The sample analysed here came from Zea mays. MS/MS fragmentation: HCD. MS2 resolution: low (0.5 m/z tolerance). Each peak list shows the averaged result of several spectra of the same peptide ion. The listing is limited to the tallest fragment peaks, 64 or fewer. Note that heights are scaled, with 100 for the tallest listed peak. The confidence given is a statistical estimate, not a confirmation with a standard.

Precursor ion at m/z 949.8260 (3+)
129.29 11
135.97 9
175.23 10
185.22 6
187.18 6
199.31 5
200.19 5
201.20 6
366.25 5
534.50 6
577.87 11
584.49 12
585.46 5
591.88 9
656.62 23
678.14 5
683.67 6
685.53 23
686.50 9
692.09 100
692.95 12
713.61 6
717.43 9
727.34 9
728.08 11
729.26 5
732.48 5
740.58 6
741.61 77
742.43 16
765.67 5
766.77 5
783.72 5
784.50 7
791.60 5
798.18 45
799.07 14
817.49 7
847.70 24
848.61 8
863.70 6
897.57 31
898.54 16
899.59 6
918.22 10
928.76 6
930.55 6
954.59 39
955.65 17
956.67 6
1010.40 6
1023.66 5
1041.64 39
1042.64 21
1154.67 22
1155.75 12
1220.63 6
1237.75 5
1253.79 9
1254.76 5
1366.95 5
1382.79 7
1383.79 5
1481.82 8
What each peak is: 692.09 is b13^2; 741.61 is b14^2; 798.18 is b15^2; 954.59 is y10; 1041.64 is y11; 897.57 is y9; 847.70 is b16^2; 685.53 is y7; 656.62 is b12^2; 1154.67 is y12; 1042.64 is y11 M+1; 955.65 is y10 M+1; 898.54 is y9 M+1; 584.49 is y6; 1155.75 is y12 M+1; 577.87 is y12^2; 175.23 is y1; 1253.79 is y13; 591.88 is b11^2; 686.50 is y7 M+1; 717.43 is b6; 1481.82 is b14; 1382.79 is b13; 201.20 is a2; 534.50 is b10^2; 1383.79 is b13 M+1; 366.25 is b3; 585.46 is y6 M+1; 1023.66 is y11-H2O; 732.48 is b14-H2O^2; 1254.76 is y13 M+1
Top candidate: DLHVDHPPVGDEAVLVISGPDTPAAAVR, 0.99
Modified residues: none; Molecular formula: C125H199N35O41; Order taken from the database: D1-H3, V4-H6, P7-G10, P20-D21, P23-V27